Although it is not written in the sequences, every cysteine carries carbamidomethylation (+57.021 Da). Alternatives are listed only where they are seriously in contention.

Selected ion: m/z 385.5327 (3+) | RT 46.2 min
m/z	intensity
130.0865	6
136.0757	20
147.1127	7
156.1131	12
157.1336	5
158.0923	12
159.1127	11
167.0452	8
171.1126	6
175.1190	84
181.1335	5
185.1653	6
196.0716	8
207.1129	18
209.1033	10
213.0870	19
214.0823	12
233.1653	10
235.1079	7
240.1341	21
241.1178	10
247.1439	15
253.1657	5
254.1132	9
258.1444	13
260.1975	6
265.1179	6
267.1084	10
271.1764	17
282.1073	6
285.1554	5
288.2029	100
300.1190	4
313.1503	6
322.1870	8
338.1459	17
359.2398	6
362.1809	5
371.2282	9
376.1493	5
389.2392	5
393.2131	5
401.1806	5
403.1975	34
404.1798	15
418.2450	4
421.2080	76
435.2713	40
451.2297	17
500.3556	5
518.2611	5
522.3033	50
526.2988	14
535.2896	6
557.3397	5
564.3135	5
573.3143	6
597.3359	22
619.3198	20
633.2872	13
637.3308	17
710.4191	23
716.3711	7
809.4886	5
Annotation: 175.1190 y1 +R | 288.2029 y2 +I | 435.2713 y3 +F | 522.3033 y4 +S | 637.3308 y5 +N(+0.98) | 258.1444 b2 +KE | 421.2080 b3 +Y | 518.2611 b4 +P | 633.2872 b5 +N(+0.98) | 158.0923 y1-NH3 | 271.1764 y2-NH3 | 418.2450 y3-NH3 | 619.3198 y5-H2O | 716.3711 y6-H2O | 240.1341 b2-H2O | 241.1178 b2-NH3 | 403.1975 b3-H2O | 404.1798 b3-NH3 | 393.2131 a3 | 207.1129 int SF-CO | 213.0870 int PN(+0.98) | 235.1079 int SF | 282.1073 int PN(+0.98)S-H2O | 300.1190 int PN(+0.98)S | 376.1493 int YPN(+0.98) | 136.0757 imm(Y)
Putative IDs: {"KEYPN(+0.98)SFIR": "very strong"}
Modified residues: deamidation on N5; Monoisotopic mass: 1153.5768 Da; Error: -0.4 ppm; Share of listed intensity explained: 65%; Protein: Ribulose bisphosphate carboxylase small subunit, chloroplastic (RBCS, A0A151T097); Position in protein: 147-155; Species: Cajanus cajan; Measured neutral mass: 1153.576 Da; Residues the ladder does not order: K1-E2

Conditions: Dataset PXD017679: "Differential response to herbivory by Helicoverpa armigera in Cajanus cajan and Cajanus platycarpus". Sampled organism(s): Cajanus cajan. The sample: material: leaf. Protease: trypsin. Source instrument: Q Exactive HF.